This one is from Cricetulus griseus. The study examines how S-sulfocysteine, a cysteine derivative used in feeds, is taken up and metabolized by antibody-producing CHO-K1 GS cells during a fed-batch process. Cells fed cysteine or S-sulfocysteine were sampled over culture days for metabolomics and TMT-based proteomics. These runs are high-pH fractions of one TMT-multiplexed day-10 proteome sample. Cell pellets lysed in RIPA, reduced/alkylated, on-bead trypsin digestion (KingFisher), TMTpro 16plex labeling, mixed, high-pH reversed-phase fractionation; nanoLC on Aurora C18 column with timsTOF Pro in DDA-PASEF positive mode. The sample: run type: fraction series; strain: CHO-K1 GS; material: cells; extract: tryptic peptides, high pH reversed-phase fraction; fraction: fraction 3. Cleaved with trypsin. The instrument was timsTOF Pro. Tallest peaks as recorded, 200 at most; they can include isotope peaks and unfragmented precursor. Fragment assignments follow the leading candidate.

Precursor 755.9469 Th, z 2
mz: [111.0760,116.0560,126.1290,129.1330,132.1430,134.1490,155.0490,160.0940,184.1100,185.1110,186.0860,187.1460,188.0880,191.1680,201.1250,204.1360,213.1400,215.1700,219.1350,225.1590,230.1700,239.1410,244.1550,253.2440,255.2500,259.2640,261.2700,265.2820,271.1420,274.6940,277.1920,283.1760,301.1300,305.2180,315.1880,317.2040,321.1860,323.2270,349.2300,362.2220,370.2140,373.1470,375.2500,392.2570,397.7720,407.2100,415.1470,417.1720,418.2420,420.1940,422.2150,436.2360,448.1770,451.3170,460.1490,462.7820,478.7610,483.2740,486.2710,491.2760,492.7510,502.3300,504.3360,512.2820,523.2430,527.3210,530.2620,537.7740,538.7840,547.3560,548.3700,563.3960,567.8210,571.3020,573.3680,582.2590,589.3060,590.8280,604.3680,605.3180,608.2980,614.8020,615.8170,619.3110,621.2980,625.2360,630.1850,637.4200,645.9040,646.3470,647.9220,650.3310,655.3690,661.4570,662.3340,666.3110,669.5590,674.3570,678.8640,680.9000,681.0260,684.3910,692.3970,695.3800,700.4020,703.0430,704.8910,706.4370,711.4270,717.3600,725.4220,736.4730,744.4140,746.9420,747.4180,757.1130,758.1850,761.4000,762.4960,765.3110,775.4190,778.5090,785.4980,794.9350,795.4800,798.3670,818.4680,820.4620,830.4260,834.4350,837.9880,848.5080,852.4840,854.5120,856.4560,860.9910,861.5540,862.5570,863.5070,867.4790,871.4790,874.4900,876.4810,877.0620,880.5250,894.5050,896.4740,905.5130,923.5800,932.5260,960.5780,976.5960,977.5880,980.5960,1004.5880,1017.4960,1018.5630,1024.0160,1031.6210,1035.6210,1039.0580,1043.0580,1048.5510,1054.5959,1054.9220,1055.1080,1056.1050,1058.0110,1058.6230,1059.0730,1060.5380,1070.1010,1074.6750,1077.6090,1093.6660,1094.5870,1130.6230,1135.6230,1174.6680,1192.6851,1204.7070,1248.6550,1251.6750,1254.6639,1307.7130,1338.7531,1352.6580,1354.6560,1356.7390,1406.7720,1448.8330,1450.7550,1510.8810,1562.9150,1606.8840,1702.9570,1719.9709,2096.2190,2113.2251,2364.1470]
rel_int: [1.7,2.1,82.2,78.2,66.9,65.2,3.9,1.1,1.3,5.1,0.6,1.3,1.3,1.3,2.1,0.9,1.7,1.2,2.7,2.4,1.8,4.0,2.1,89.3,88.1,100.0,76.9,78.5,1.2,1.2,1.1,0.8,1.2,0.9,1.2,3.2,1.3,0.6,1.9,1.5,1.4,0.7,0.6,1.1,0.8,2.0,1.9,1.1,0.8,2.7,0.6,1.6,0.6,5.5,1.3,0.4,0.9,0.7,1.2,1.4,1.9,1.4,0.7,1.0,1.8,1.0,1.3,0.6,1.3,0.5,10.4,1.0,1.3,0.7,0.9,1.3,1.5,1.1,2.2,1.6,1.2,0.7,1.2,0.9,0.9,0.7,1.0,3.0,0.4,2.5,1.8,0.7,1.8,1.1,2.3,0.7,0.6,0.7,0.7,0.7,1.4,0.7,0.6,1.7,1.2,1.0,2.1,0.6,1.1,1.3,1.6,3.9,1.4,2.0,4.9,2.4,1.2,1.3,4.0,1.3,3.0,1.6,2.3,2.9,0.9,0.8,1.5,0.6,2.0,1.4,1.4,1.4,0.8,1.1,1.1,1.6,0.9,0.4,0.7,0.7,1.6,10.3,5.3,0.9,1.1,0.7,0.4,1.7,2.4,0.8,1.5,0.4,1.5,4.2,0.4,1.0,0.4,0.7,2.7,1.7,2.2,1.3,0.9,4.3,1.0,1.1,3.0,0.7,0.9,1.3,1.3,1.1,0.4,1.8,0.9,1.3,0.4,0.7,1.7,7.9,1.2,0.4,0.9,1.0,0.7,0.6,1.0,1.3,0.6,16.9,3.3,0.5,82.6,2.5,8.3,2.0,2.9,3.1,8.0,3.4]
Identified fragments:
451.32  y1 +K[TMTpro]
491.28  b2 +[TMTpro]-DA
605.32  b3 +N
662.33  b4 +G
775.42  b5 +I
874.49  b6 +V
746.94  precursor-H2O^2
1510.88  precursor
126.13  reporter ion
129.13  reporter ion
132.14  reporter ion
134.15  reporter ion
Suggested sequence: [TMTpro]-DANGIVWK[TMTpro]
Certainty: 90%
Molecular formula: C57[13C]14H113N13[15N]4O18; Precursor error: -0.5 ppm; Intensity explained: 35%; Residues the ladder does not order: D1-A2